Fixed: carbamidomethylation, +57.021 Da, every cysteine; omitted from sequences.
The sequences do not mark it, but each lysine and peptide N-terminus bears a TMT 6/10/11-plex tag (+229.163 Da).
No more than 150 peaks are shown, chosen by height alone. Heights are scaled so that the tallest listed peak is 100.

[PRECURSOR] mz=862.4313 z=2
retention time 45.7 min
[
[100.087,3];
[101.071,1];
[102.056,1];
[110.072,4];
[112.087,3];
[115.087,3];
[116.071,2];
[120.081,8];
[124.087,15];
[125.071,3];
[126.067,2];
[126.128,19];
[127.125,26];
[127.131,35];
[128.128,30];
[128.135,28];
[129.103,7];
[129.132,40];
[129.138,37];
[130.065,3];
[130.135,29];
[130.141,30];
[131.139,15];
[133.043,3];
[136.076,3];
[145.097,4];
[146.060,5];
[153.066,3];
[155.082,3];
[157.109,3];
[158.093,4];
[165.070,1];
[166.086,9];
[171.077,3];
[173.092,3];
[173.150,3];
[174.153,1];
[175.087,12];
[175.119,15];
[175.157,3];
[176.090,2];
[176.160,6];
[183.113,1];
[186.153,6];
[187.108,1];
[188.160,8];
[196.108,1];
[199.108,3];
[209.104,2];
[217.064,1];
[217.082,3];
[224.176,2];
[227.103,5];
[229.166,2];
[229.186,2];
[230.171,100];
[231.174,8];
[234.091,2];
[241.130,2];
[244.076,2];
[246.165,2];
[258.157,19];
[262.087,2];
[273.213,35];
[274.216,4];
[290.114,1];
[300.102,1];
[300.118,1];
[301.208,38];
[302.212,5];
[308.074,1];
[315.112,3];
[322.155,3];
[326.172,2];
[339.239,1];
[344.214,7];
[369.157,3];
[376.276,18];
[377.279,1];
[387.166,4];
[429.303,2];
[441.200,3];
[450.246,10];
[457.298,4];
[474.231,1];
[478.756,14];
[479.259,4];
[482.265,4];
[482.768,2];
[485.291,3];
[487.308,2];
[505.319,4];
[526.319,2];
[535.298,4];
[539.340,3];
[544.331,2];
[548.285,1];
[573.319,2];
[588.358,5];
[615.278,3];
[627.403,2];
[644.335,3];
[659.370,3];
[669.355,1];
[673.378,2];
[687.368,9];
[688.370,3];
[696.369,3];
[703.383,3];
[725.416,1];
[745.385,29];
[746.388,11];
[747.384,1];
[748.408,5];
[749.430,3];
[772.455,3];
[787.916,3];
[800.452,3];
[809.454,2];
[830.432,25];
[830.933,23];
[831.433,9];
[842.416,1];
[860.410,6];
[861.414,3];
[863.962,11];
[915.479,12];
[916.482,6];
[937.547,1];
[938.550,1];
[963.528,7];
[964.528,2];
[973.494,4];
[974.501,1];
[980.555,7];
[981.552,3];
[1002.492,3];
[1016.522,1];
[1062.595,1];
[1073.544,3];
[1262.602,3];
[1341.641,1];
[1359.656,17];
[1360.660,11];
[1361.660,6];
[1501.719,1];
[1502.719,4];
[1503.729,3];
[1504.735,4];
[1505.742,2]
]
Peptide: APSW[Oxidation]IDTGLSEM[Oxidation]R (strong)
Modified residues: oxidation on W4 and oxidation on M12; Elemental formula: C71[13C]4H119N18[15N]O25S; Calculated mass: 1722.8450 Da; Precursor mass error: +1.8 ppm; Bond coverage: 9 of 12; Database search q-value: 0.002; Organism: Mus musculus; Order not shown by the fragments: P2-S3, L9-E11
Peak identities: 230.171 = tag ion, 129.132 = reporter ion, 301.208 = b1, 129.138 = reporter ion, 127.131 = reporter ion, 273.213 = a1, 130.141 = reporter ion, 128.128 = reporter ion, 130.135 = reporter ion, 745.385 = y7-CH4SO, 128.135 = reporter ion, 127.125 = reporter ion, 830.432 = precursor-CH4SO²⁺, 830.933 = precursor-CH4SO²⁺+i, 258.157 = y2-CH4SO, 126.128 = reporter ion, 1359.656 = y12-CH4SO, 131.139 = reporter ion, 175.119 = y1, 915.479 = b6, 1360.660 = y12-CH4SO+i, 746.388 = y7-CH4SO+i, 687.368 = b4, 831.433 = precursor-CH4SO²⁺+2i, 231.174 = tag ion+i, 860.410 = y8-CH4SO, 1361.660 = y12-CH4SO+2i, 916.482 = b6+i, 302.212 = b1+i, 158.093 = y1-NH3, 973.494 = y9-CH4SO, 457.298 = a3, 274.216 = a1+i, 659.370 = a4, 688.370 = b4+i, 644.335 = y6-CH4SO, 322.155 = y2, 861.414 = y8-CH4SO+i, 1073.544 = b8, 800.452 = b5, 485.291 = b3, 157.109 = y1-H2O, 1262.602 = y11-CH4SO, 112.087 = immonium R-NH3, 772.455 = a5, 747.384 = y7-CH4SO+2i, 474.231 = y4-CH4SO, 102.056 = immonium E, 974.501 = y9-CH4SO+i, 1016.522 = b7, 669.355 = b4-H2O

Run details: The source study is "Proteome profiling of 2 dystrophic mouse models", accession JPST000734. Sample organism: Mus musculus. Conditions of this sample: strain: C57BL/6 background; material: tibialis anterior muscle; health: mixed: healthy and Duchenne muscular dystrophy models; multiplexed genotypes: wild type, mdx, mdx52 (3 mice each); fraction: IEF fraction 36. Protein cleavage by trypsin. MS/MS on Q Exactive, fragmentation by HCD.